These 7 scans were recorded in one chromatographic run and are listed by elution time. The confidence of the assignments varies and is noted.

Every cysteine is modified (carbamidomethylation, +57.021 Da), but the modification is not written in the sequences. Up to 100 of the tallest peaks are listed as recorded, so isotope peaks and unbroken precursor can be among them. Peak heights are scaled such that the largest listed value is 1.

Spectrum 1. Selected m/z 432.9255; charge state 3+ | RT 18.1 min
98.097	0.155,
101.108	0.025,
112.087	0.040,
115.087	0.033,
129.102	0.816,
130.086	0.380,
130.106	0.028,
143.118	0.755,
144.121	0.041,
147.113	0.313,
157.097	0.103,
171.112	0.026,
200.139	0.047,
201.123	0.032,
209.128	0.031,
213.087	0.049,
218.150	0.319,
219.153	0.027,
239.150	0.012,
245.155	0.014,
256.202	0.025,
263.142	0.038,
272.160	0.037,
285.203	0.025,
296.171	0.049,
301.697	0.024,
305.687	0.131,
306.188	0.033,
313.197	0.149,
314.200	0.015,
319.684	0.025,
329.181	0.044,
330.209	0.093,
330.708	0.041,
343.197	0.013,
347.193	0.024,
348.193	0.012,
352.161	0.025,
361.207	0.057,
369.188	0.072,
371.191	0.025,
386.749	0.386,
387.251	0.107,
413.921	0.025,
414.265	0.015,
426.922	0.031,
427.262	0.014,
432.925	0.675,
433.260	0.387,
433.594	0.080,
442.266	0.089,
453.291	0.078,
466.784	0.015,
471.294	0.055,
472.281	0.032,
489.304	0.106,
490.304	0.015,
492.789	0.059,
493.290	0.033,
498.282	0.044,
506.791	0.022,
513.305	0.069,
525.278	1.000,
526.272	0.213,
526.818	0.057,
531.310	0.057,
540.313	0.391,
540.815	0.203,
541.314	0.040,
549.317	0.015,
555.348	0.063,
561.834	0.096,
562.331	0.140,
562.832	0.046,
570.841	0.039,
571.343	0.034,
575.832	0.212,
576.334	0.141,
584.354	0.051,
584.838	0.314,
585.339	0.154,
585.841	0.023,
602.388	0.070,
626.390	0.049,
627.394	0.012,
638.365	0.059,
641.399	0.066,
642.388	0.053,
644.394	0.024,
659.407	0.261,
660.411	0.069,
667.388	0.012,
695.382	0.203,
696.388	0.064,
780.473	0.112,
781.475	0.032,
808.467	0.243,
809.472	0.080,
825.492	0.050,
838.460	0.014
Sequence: GVRPDLGLK[Methyl]EAK
Match probability: 45%
Could also be: GVRPDLGLKE[Methyl]AK [45%]
The doubt is over which residue is modified.
Peak labels, assuming the first:
  101.108 imm. K
  112.087 imm. R-17
  129.102 a2
  130.086 y1-17
  130.106 a2 13C
  143.118 internal-LG-28
  144.121 internal-LG-28 13C
  147.113 y1
  157.097 b2
  171.112 internal-LG
  200.139 y2-18
  201.123 y2-17
  213.087 internal-PD
  218.150 y2
  219.153 y2 13C
  245.155 y4(2+)
  256.202 internal-LK[Methyl]
  263.142 b5(2+)
  272.160 internal-K[Methyl]E
  285.203 a3
  296.171 b3-17
  301.697 y5(2+)
  313.197 b3
  314.200 b3 13C
  319.684 b6(2+)
  329.181 y3-18
  330.209 y6(2+)
  330.708 y6(2+) 13C
  343.197 internal-K[Methyl]EA
  347.193 y3
  348.193 y3 13C
  369.188 internal-RPD
  386.749 y7(2+)
  387.251 y7(2+) 13C
  413.921 y11(3+)
  426.922 parent-18(3+)
  432.925 parent(3+)
  433.260 parent(3+) 13C
  433.594 parent(3+) 13C2
  442.266 internal-GLK[Methyl]E
  466.784 b9-18(2+)
  471.294 y4-18
  489.304 y4
  490.304 y4 13C
  492.789 y9(2+)
  493.290 y9(2+) 13C
  525.278 b5
  531.310 b10-18(2+)
  540.313 b10(2+)
  540.815 b10(2+) 13C
  541.314 b10(2+) 13C2
  561.834 y10-18(2+)
  562.331 y10-17(2+)
  562.832 y10-17(2+) 13C
  570.841 y10(2+)
  571.343 y10(2+) 13C
  575.832 b11(2+)
  576.334 b11(2+) 13C
  602.388 y5
  638.365 b6
  641.399 y6-18
  659.407 y6
  660.411 y6 13C
  667.388 a7
  695.382 b7
  696.388 b7 13C
  780.473 a8
  781.475 a8 13C
  808.467 b8
  809.472 b8 13C

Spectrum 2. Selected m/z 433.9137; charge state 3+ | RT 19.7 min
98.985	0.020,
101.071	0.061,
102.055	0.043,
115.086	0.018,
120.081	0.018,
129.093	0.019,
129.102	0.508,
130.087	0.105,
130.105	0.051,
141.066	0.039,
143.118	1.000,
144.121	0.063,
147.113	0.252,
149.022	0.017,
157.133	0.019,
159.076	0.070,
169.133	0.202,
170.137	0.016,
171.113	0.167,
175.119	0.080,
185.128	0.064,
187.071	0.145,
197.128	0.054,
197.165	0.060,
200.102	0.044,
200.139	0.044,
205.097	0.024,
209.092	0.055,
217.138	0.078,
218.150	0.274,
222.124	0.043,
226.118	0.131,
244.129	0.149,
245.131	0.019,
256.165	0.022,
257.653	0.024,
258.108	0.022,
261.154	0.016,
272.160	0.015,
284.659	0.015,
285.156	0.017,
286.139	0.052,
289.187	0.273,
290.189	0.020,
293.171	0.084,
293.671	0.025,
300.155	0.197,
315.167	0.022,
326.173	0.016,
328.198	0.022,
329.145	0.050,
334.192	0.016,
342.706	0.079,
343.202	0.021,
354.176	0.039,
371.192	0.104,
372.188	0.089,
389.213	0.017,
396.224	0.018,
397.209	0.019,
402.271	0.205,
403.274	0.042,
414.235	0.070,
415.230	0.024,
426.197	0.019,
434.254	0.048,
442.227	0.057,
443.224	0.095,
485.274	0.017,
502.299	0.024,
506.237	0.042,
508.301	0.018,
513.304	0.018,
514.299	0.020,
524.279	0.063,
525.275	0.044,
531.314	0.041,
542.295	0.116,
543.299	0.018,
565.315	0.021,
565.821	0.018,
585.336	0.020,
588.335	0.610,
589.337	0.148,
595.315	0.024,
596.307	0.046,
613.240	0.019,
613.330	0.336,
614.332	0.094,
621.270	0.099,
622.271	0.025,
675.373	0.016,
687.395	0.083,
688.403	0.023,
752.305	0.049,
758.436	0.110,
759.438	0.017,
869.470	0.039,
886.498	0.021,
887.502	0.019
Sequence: GIDKQAVGEIAAK
Match probability: 99%
PTMs: none
Precursor error: -0.1 ppm
Share of listed intensity explained: 76%
Residues whose order the peaks leave open: G1-I2
Peak labels:
  101.071 imm. Q
  102.055 imm. E
  129.102 y1-18
  130.087 y1-17
  130.105 y1-18 13C
  143.118 a2
  144.121 a2 13C
  147.113 y1
  157.133 internal-IA-28
  159.076 internal-GE-28
  171.113 b2
  185.128 internal-IA
  187.071 internal-GE
  200.102 internal-QA
  200.139 y2-18
  218.150 y2
  244.129 internal-DK
  245.131 internal-DK 13C
  256.165 internal-IAA
  272.160 y3-17
  286.139 b3
  289.187 y3
  290.189 y3 13C
  300.155 internal-GEI
  328.198 internal-KQA
  371.192 internal-GEIA
  372.188 internal-DKQ
  396.224 b4-18
  397.209 b4-17
  402.271 y4
  403.274 y4 13C
  414.235 b4
  443.224 internal-DKQA
  485.274 internal-IDKQ
  513.304 y5-18
  514.299 a5
  524.279 b5-18
  531.314 y5
  542.295 b5
  543.299 b5 13C
  565.315 y11(2+)
  565.821 y11(2+) 13C
  585.336 a6
  588.335 y6
  589.337 y6 13C
  595.315 b6-18
  596.307 b6-17
  613.330 b6
  614.332 b6 13C
  758.436 y8
  759.438 y8 13C
  869.470 y9-17
  886.498 y9
  887.502 y9 13C

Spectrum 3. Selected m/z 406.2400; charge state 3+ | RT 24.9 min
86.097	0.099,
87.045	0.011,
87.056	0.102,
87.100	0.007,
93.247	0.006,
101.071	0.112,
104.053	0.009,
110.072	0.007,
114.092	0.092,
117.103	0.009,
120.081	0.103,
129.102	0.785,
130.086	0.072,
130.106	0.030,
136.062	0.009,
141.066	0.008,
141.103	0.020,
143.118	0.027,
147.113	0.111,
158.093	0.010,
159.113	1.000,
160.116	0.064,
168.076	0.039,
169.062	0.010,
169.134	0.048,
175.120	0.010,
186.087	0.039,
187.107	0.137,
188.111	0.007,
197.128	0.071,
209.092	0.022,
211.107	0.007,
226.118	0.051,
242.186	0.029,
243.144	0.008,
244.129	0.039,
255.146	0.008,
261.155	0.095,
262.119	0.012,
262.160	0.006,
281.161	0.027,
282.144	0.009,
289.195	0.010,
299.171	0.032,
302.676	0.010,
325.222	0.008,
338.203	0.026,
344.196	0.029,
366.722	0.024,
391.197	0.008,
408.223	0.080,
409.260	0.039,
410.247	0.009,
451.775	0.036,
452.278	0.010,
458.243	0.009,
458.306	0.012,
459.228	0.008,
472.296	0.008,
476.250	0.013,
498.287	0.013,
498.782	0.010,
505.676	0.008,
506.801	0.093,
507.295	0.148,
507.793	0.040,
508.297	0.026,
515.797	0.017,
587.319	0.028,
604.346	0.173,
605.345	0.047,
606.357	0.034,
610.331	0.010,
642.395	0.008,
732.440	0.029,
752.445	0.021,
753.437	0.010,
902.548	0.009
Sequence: SVQGLKPVFNK
Match probability: 99%
PTMs: none
Precursor error: +0.5 ppm
Share of listed intensity explained: 83%
Residues whose order the peaks leave open: S1-V2, G4-L5
Peak labels:
  86.097 imm. L/I
  87.056 imm. N
  87.100 imm. L/I 13C
  101.071 imm. Q
  120.081 imm. F
  129.102 y1-18
  130.086 y1-17
  130.106 y1-18 13C
  147.113 y1
  158.093 internal-QG-28
  159.113 a2
  160.116 a2 13C
  169.134 internal-PV-28
  186.087 internal-QG
  187.107 b2
  188.111 b2 13C
  197.128 internal-PV
  242.186 internal-LK
  243.144 y2-18
  244.129 y2-17
  261.155 y2
  262.119 internal-FN
  262.160 y2 13C
  299.171 internal-QGL
  302.676 y5(2+)
  325.222 internal-KPV
  344.196 internal-PVF
  366.722 y6(2+)
  391.197 y3-17
  408.223 y3
  451.775 y8(2+)
  452.278 y8(2+) 13C
  507.295 y4
  508.297 y4 13C
  587.319 y5-17
  604.346 y5
  605.345 y5 13C
  732.440 y6
  902.548 y8

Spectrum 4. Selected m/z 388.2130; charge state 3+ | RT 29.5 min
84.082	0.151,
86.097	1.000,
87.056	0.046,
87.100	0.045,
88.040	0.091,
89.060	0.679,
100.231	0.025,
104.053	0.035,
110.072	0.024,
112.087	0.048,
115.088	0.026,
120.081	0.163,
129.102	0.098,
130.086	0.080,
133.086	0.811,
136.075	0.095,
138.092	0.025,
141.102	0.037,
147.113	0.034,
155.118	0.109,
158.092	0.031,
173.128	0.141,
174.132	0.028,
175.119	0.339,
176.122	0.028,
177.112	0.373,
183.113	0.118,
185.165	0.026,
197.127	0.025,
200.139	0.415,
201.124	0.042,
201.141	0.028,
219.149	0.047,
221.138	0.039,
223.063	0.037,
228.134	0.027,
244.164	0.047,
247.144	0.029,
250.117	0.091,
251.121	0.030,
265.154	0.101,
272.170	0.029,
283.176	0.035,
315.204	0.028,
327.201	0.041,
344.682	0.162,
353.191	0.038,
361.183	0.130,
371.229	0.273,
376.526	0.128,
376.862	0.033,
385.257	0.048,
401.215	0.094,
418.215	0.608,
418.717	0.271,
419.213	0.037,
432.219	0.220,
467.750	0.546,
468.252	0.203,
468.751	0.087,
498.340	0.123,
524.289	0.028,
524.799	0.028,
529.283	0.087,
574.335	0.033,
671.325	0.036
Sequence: NLVFMRPER isolated at M+1
Match probability: 99%
PTMs: none
Share of listed intensity explained: 48%
Residues whose order the peaks leave open: M5-R6, P7-E8
Peak labels:
  86.097 imm. L/I
  87.056 a1
  87.100 imm. L/I 13C
  104.053 imm. M
  112.087 imm. R-17
  120.081 imm. F
  158.092 y1-17
  175.119 y1
  176.122 y1 13C
  200.139 a2
  201.141 a2 13C
  219.149 internal-VF-28
  228.134 b2
  247.144 internal-VF
  327.201 b3
  344.682 y5(2+)
  401.215 y3
  418.215 y6(2+)
  418.717 y6(2+) 13C
  467.750 y7(2+)
  468.252 y7(2+) 13C
  468.751 y7(2+) 13C2
  524.289 y8(2+)
  671.325 y5-17

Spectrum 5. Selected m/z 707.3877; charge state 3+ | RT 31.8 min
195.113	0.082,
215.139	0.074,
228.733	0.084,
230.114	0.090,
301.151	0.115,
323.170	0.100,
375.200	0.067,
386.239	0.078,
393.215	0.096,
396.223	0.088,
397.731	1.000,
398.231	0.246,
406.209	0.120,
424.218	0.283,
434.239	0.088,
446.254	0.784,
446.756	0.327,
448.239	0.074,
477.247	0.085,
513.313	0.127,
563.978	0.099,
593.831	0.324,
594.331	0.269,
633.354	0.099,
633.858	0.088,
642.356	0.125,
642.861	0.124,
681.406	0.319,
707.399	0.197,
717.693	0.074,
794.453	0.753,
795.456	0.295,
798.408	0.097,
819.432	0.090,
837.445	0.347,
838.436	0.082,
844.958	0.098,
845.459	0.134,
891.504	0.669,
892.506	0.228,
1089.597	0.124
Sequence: LTGAAPPQTPPPTPP[Oxidation]PAPLQR
Match probability: 40%
Could also be: other [60%]
Peak labels:
  195.113 internal-PP
  215.139 b2
  230.114 internal-QT
  301.151 internal-TGAA
  323.170 internal-PPQ
  393.215 internal-TPPP
  396.223 b5-18
  397.731 y7(2+)
  398.231 y7(2+) 13C
  424.218 internal-PPQT
  446.254 y8(2+)
  446.756 y8(2+) 13C
  513.313 y4
  593.831 y11(2+)
  594.331 y11(2+) 13C
  633.354 y12-18(2+)
  633.858 y12-18(2+) 13C
  642.356 y12(2+)
  642.861 y12(2+) 13C
  681.406 y6
  794.453 y7
  795.456 y7 13C
  819.432 b9-18
  837.445 b9
  844.958 y16-18(2+)
  845.459 y16-17(2+)
  891.504 y8
  892.506 y8 13C
  1089.597 y10

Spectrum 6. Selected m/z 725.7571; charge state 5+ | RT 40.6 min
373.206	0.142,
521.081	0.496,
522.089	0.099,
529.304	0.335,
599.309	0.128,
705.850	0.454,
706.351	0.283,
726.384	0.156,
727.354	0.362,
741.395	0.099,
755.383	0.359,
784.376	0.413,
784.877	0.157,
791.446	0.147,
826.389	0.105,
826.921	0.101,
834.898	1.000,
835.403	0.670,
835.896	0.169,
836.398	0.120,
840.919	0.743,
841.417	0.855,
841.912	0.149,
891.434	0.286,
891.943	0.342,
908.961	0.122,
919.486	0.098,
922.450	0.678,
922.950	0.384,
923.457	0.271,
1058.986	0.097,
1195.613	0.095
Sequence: TAHKN[Deamidated]GTTLREEAVGGGYLTNEEFEQYVRPEK
Match probability: 75%
Could also be: other [25%]
Peak labels:
  373.206 y3
  529.304 y4
  705.850 b13(2+)
  706.351 b13(2+) 13C
  755.383 b14(2+)
  784.376 y12(2+)
  784.877 y12(2+) 13C
  791.446 y6
  826.389 y13-17(2+)
  834.898 y13(2+)
  835.403 y13(2+) 13C
  840.919 b17(2+)
  841.417 b17(2+) 13C
  841.912 b17(2+) 13C2
  891.434 y14(2+)
  891.943 y14(2+) 13C
  919.486 y7
  922.450 b18(2+)
  922.950 b18(2+) 13C
  923.457 b18(2+) 13C2
  1195.613 y9

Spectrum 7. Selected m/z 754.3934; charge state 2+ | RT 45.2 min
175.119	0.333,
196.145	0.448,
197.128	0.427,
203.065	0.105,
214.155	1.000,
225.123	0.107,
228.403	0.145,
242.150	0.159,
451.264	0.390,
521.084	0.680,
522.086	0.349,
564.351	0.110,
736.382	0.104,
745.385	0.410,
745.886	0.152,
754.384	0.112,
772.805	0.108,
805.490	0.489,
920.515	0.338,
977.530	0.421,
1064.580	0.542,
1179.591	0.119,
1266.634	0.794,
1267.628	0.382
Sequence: QISDSGN[Deamidated]GALIYLR
Match probability: 99%
PTMs: deamidation on N7
Precursor error: +2.9 ppm
Share of listed intensity explained: 71%
Residues whose order the peaks leave open: Q1-I2, G8-L10, Y12-L13
Peak labels:
  175.119 y1
  203.065 internal-SD
  214.155 a2
  225.123 b2-17
  242.150 b2
  451.264 y3
  564.351 y4
  745.385 parent-18(2+)
  745.886 parent-18(2+) 13C
  805.490 y7
  920.515 y8
  977.530 y9
  1064.580 y10
  1179.591 y11
  1266.634 y12
  1267.628 y12 13C

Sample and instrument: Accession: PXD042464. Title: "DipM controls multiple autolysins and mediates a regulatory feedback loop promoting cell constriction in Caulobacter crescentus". The analysed material came from Caulobacter vibrioides. Conditions of this sample: strain: NA1000 derivative; material: cells; extract: anti-FLAG co-immunoprecipitation after formaldehyde crosslinking. Proteins were subjected to digestion with trypsin. Fragmentation: HCD; instrument: Q Exactive Plus.